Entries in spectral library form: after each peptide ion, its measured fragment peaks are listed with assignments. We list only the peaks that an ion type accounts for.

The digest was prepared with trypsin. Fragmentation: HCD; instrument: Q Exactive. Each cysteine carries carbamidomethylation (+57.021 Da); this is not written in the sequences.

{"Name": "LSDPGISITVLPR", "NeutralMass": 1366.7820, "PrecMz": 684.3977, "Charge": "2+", "msms": [[173.128, 11, "a2"], [175.119, 20, "y1"], [201.123, 16, "b2"], [268.166, 25, "int(PGI)"], [270.108, 16, "int(DPG)"], [272.172, 20, "y2"], [298.141, 18, "b3-H2O"], [316.151, 9, "b3"], [355.199, 20, "int(PGIS)"], [383.193, 8, "int(DPGI)"], [385.257, 10, "y3"], [470.228, 9, "b5"], [526.827, 45, "y10(2+)"], [585.373, 33, "y5"], [698.457, 21, "y6"], [785.489, 100, "y7"], [898.579, 14, "y8"], [955.600, 25, "y9"], [1052.651, 46, "y10"]]}
Certainty: high

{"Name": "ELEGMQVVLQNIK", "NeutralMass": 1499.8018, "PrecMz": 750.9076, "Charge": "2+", "msms": [[101.072, 16, "immonium Q"], [102.055, 24, "a1"], [104.054, 20, "immonium M"], [129.103, 15, "y1-H2O"], [147.113, 20, "y1"], [215.139, 100, "a2"], [225.123, 27, "b2-H2O"], [243.134, 98, "b2"], [411.188, 26, "b4-H2O"], [502.301, 20, "y4"], [615.386, 30, "y5"], [714.452, 40, "y6"], [813.524, 37, "y7"], [924.552, 15, "y8-NH3"], [941.578, 34, "y8"], [1129.654, 26, "y10"], [1258.670, 15, "y11"]]}
Certainty: high

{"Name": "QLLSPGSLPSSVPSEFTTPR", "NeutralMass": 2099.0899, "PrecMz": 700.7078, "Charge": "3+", "msms": [[120.081, 18, "immonium F"], [157.098, 4, "int(SP-CO)"], [167.081, 4, "int(SP-H2O)"], [175.119, 5, "y1"], [185.092, 6, "int(SP)"], [197.129, 3, "int(VP)"], [214.155, 4, "a2"], [221.129, 5, "int(FT-CO)"], [242.150, 4, "b2"], [249.123, 3, "int(FT)"], [272.173, 4, "y2"], [442.266, 3, "b4"], [467.736, 22, "y8(2+)"], [621.337, 8, "y5"], [652.832, 3, "y12(2+)"], [665.369, 5, "b7-H2O"], [683.375, 7, "b7"], [750.375, 7, "y6"], [778.450, 11, "b8-H2O"], [796.458, 21, "b8"], [821.415, 7, "y16-NH3(2+)"], [837.412, 12, "y7"], [934.464, 100, "y8"], [1033.538, 4, "y9"], [1049.563, 5, "b11-H2O"], [1120.563, 3, "y10"], [1207.595, 3, "y11"], [1304.651, 6, "y12"]]}
Certainty: fairly high

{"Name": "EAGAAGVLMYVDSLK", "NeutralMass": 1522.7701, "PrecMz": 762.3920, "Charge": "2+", "msms": [[101.072, 5, "int(AG-CO)"], [102.055, 9, "a1"], [129.066, 9, "int(AG)"], [129.103, 9, "y1-H2O"], [130.086, 9, "y1-NH3"], [136.076, 13, "immonium Y"], [147.113, 12, "y1"], [173.092, 21, "a2"], [183.077, 22, "b2-H2O"], [200.104, 16, "int(AGA)"], [201.088, 17, "b2"], [228.135, 6, "int(AGV)"], [240.098, 10, "b3-H2O"], [257.125, 6, "int(GAAG)"], [258.109, 28, "b3"], [271.140, 9, "int(AGAA)"], [301.152, 12, "a4"], [311.135, 55, "b4-H2O"], [329.145, 19, "b4"], [347.229, 16, "y3"], [372.191, 8, "a5"], [382.171, 27, "b5-H2O"], [400.185, 7, "b5"], [439.194, 35, "b6-H2O"], [457.201, 9, "b6"], [462.257, 23, "y4"], [528.279, 6, "a7"], [538.263, 13, "b7-H2O"], [556.280, 7, "b7"], [561.327, 19, "y5"], [669.358, 5, "b8"], [724.388, 40, "y6"], [855.428, 54, "y7"], [968.514, 100, "y8"], [1067.581, 19, "y9"], [1124.604, 89, "y10"], [1195.643, 54, "y11"], [1323.704, 17, "y13"]]}
Certainty: high

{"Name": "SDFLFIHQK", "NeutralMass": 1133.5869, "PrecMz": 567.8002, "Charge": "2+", "msms": [[101.071, 9, "immonium Q"], [110.072, 24, "immonium H"], [120.081, 100, "immonium F"], [129.102, 17, "y1-H2O"], [130.087, 12, "y1-NH3"], [147.113, 17, "y1"], [175.071, 8, "a2"], [203.067, 13, "b2"], [258.144, 9, "y2-NH3"], [275.173, 8, "y2"], [350.135, 22, "b3"], [398.220, 8, "int(FIH)"], [412.232, 19, "y3"], [525.316, 12, "y4"], [672.384, 34, "y5"], [785.466, 15, "y6"], [932.543, 7, "y7"]]}
Certainty: high